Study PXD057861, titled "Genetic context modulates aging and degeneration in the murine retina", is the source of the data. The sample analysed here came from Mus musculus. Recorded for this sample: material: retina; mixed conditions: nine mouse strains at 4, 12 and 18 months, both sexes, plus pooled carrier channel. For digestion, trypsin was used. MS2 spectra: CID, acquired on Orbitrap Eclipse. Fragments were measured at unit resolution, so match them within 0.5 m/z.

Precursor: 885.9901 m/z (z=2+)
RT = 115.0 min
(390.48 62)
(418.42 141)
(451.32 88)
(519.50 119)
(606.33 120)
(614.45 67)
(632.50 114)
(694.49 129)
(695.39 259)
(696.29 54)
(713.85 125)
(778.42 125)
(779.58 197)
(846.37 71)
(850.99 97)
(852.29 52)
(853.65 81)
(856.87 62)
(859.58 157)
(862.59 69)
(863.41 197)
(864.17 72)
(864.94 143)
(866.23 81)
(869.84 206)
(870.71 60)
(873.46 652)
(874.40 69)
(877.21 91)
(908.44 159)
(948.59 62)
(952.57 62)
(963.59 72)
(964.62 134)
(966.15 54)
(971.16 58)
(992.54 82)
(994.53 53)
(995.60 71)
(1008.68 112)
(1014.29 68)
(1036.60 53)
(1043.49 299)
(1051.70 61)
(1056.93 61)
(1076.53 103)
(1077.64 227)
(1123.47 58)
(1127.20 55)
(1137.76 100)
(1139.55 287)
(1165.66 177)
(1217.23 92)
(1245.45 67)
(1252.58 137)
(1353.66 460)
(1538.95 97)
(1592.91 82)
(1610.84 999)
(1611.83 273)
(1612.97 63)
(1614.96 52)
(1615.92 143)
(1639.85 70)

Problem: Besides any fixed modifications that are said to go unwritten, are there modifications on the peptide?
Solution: Yes: a TMTpro tag on the N-terminus.

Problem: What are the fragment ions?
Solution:
390.48	a1
418.42	b1
519.50	b2
606.33	y5
614.45	b3-H2O
632.50	b3
779.58	b4
846.37	y7-NH3
863.41	y7
877.21	prec-H2O²⁺
908.44	b5
992.54	y8
1036.60	b6
1139.55	y9
1165.66	b7
1252.58	y10
1353.66	y11

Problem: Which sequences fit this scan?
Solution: [+304.2071]-LTIFEQENFLGR
How sure: 99%

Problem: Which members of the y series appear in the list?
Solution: y5, y7, y8, y9, y10 and y11.

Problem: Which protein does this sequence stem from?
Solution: Beta-crystallin A4 (Cryba4, Q9JJV0), residues 107 to 118.

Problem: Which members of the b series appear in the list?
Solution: b1, b2, b3, b4, b5, b6 and b7.

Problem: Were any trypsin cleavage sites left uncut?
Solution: None present.